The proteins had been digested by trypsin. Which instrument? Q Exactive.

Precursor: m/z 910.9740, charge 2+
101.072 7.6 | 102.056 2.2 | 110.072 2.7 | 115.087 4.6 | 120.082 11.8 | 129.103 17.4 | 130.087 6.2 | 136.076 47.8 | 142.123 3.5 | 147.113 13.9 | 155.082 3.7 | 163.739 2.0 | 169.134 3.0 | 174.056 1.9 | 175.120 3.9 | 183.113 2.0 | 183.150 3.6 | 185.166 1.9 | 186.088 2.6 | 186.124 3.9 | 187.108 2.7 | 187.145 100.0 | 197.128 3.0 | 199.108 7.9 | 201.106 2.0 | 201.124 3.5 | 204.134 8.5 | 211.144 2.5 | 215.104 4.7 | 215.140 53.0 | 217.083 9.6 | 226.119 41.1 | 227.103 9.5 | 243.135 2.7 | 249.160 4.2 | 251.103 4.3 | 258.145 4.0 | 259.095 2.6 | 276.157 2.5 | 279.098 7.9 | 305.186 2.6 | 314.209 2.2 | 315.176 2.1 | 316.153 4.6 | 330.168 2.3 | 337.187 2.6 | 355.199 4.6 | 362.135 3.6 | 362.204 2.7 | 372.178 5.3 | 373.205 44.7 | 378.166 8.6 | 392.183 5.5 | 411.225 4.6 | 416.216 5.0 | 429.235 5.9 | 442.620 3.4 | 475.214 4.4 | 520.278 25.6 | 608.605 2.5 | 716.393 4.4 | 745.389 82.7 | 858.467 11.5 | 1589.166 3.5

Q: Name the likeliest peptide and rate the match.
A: TIVDYIEEIPQFPEK
Confidence: 0.99

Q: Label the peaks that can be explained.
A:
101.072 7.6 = immonium Q | 102.056 2.2 = immonium E | 110.072 2.7 = none | 115.087 4.6 = none | 120.082 11.8 = immonium F | 129.103 17.4 = y1-H2O | 130.087 6.2 = y1-NH3 | 136.076 47.8 = immonium Y | 142.123 3.5 = none | 147.113 13.9 = y1 | 155.082 3.7 = none | 163.739 2.0 = none | 169.134 3.0 = none | 174.056 1.9 = none | 175.120 3.9 = none | 183.113 2.0 = none | 183.150 3.6 = internal IP-CO | 185.166 1.9 = none | 186.088 2.6 = none | 186.124 3.9 = none | 187.108 2.7 = internal VD-CO | 187.145 100.0 = a2 | 197.128 3.0 = b2-H2O | 199.108 7.9 = internal PE-CO | 201.106 2.0 = none | 201.124 3.5 = none | 204.134 8.5 = none | 211.144 2.5 = internal IP | 215.104 4.7 = internal VD | 215.140 53.0 = b2 | 217.083 9.6 = none | 226.119 41.1 = internal PQ | 227.103 9.5 = internal PE | 243.135 2.7 = internal IE | 249.160 4.2 = none | 251.103 4.3 = internal DY-CO | 258.145 4.0 = y2-H2O | 259.095 2.6 = internal EE | 276.157 2.5 = y2 | 279.098 7.9 = internal DY | 305.186 2.6 = none | 314.209 2.2 = b3 | 315.176 2.1 = none | 316.153 4.6 = none | 330.168 2.3 = none | 337.187 2.6 = none | 355.199 4.6 = y3-H2O | 362.135 3.6 = none | 362.204 2.7 = none | 372.178 5.3 = internal IEE | 373.205 44.7 = y3 | 378.166 8.6 = internal VDY | 392.183 5.5 = internal DYI | 411.225 4.6 = b4-H2O | 416.216 5.0 = none | 429.235 5.9 = b4 | 442.620 3.4 = none | 475.214 4.4 = none | 520.278 25.6 = y4 | 608.605 2.5 = none | 716.393 4.4 = none | 745.389 82.7 = y6 | 858.467 11.5 = y7 | 1589.166 3.5 = none

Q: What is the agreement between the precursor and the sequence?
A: Since the calculated m/z is 910.9695, the error works out to +5.0 ppm.

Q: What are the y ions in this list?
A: y1, y2, y3, y4, y6 and y7.

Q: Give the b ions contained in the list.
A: b2, b3 and b4.